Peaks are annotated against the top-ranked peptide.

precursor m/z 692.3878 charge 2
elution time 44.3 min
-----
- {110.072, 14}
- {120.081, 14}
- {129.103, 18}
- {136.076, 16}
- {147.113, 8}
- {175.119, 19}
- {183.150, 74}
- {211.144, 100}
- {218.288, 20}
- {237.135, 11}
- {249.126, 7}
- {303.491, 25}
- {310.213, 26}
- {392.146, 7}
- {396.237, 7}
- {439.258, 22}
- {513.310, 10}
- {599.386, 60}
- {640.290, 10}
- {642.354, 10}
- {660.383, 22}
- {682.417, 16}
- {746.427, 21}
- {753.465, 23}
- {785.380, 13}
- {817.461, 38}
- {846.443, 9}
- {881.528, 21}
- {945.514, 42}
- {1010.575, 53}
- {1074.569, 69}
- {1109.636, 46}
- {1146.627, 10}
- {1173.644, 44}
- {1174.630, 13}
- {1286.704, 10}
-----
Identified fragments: 175.119: y1, 599.386: y5, 746.427: y6, 817.461: y7, 945.514: y8, 1074.569: y9, 1173.644: y10, 1286.704: y11, 211.144: b2, 310.213: b3, 439.258: b4, 785.380: b7, 753.465: y7-CH4SO, 1109.636: y10-CH4SO, 183.150: a2
Rank 1: PLVEQAM[Oxidation]PTLIR, very strong
Mass error: +1.4 ppm; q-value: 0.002; Protein's organism: Drosophila melanogaster; Observed mass: 1382.761 Da

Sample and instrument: In terms of species, the sample is from Drosophila melanogaster. Digestion protease: trypsin. Spectra from Q Exactive HF, fragmentation method HCD.